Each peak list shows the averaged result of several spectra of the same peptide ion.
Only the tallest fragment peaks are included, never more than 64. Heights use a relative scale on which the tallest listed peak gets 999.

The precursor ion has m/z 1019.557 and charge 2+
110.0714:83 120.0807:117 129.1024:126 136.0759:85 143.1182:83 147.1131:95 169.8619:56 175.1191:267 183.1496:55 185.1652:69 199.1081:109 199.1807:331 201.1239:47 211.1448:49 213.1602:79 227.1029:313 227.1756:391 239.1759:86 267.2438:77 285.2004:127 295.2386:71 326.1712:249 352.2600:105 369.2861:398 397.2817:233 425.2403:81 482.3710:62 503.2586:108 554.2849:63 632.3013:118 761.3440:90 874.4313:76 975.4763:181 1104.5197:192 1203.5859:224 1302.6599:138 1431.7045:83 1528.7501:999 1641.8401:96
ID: LLGLLPEVVETIEEQAER
Probability: 99%
PTMs: none; Elemental formula: C90H152N22O31; Intensity explained: 78%; Backbone bonds with an ion: 13 of 17; Source protein: NAD-dependent malic enzyme (maeA, P26616); Protein positions: 42-59; Stretches of unproven order: G3-L4, Q15-E17
Fragment matches:
| m/z | ion |
|---|---|
| 1528.7501 | y13 |
| 369.2861 | a4 |
| 227.1756 | b2 |
| 199.1807 | a2 |
| 227.1029 | PE internal |
| 175.1191 | y1 |
| 326.1712 | PEV internal |
| 397.2817 | b4 |
| 1203.5859 | y10 |
| 1104.5197 | y9 |
| 975.4763 | y8 |
| 1302.6599 | y11 |
| 632.3013 | y5 |
| 199.1081 | PE-CO internal |
| 503.2586 | y4 |
| 1641.8401 | y14 |
| 761.3440 | y6 |
| 1431.7045 | y12 |
| 425.2403 | PEVV internal |
| 874.4313 | y7 |
| 554.2849 | PEVVE internal |
| 183.1496 | LP-CO internal |
| 211.1448 | LP internal |

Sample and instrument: Sample species: Escherichia coli. The data were collected using HCD fragmentation.